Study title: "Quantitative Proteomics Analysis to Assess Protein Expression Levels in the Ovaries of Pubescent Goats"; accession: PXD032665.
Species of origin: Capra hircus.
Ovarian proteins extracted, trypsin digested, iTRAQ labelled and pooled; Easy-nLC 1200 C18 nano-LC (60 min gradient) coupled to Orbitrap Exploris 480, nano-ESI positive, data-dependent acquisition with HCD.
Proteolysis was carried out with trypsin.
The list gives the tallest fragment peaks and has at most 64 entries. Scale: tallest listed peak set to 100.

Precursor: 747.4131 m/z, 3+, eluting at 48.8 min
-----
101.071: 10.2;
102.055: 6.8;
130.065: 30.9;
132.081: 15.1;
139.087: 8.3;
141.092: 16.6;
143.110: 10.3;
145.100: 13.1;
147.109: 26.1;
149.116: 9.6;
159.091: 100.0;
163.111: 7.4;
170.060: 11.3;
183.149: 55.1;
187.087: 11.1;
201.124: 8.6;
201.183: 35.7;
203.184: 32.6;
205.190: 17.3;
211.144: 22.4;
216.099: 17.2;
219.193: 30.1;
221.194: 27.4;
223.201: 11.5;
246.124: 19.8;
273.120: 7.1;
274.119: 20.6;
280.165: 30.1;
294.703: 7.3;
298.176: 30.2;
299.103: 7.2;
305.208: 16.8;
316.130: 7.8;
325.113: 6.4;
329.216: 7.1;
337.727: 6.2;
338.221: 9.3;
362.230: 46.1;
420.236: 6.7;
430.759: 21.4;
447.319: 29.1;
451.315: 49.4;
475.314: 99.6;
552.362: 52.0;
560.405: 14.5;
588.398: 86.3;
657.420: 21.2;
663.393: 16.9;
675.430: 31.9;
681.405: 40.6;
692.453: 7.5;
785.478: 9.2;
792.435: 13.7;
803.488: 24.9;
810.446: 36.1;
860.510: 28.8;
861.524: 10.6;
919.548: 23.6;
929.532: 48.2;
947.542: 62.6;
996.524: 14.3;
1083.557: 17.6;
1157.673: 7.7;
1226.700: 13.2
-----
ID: (itraq8)-GLLSQGSPLSWEETK(itraq8)
Conf.: confident
PTMs: an iTRAQ 8-plex tag on the N-terminus and an iTRAQ 8-plex tag on K15 | Formula: C86[13C]14H162N24[15N]2O31 | Calculated monoisotopic mass: 2239.2310 Da | Precursor mass error: -6.0 ppm | Intensity explained: 72% | Bond coverage: 13 of 14 | Protein: Glutamate--cysteine ligase (GCLC, A0A452EGJ1) | Position in protein: 2-16 | Protein's organism: Capra hircus | Measured neutral mass: 2239.217 Da | Stretches of unproven order: P8-L9
Fragment ions:
101.071 → Imm-Q
102.055 → Imm-E
159.091 → Imm-W
183.149 → int PL-CO
201.124 → int LS
211.144 → int PL
246.124 → int SW-CO
273.120 → int SQG
274.119 → int SW
280.165 → int SPL-H2O
298.176 → int SPL
305.208 → intact tag
362.230 → b1
447.319 → a2
451.315 → y1
475.314 → b2
552.362 → y2
560.405 → a3
588.398 → b3
657.420 → b4-H2O
663.393 → y3-H2O
675.430 → b4
681.405 → y3
785.478 → b5-H2O
792.435 → y4-H2O
803.488 → b5
810.446 → y4
860.510 → b6
919.548 → a7
929.532 → b7-H2O
947.542 → b7
996.524 → y5
1083.557 → y6
1157.673 → b9
1226.700 → b10-H2O